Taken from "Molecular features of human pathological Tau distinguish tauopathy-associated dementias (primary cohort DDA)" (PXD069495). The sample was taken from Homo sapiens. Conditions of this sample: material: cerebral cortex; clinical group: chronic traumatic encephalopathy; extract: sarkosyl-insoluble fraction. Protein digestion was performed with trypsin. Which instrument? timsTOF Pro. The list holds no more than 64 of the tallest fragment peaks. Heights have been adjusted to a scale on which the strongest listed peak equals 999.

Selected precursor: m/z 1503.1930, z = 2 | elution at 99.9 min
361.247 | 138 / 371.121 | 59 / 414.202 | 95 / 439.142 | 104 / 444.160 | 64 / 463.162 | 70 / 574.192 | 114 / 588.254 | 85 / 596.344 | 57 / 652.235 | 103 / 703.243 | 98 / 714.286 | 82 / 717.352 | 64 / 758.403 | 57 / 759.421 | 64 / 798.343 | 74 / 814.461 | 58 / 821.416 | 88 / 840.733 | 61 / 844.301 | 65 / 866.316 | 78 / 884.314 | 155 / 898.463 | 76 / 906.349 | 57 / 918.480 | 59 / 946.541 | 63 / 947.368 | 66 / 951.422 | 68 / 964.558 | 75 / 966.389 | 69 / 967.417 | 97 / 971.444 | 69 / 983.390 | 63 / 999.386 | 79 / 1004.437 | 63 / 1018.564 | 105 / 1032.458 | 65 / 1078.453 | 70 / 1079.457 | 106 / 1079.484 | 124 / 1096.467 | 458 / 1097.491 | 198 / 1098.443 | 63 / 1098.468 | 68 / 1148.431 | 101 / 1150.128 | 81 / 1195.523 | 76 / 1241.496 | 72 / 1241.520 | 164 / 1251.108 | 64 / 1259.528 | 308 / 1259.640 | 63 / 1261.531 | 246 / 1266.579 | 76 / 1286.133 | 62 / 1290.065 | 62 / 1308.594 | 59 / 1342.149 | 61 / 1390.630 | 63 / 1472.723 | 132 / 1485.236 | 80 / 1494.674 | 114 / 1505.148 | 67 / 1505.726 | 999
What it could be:
1. EPSMM[Oxidation]EYVLYPLDLYNDSAYYALTK, toss-up, 45%
2. EPSM[Oxidation]MEYVLYPLDLYNDSAYYALTK, toss-up, 40%
Fragment assignments under the best match:
y3 361.247
b5-H2O 574.192
b6-H2O 703.243
y6 758.403
b7-H2O 866.316
b7 884.314
y8-H2O 898.463
b8 983.390
b9-H2O 1078.453
b9 1096.467
b10-CH4SO 1195.523
b10-H2O 1241.520
b10 1259.528
y11 1308.594
parent-NH3^2 1494.674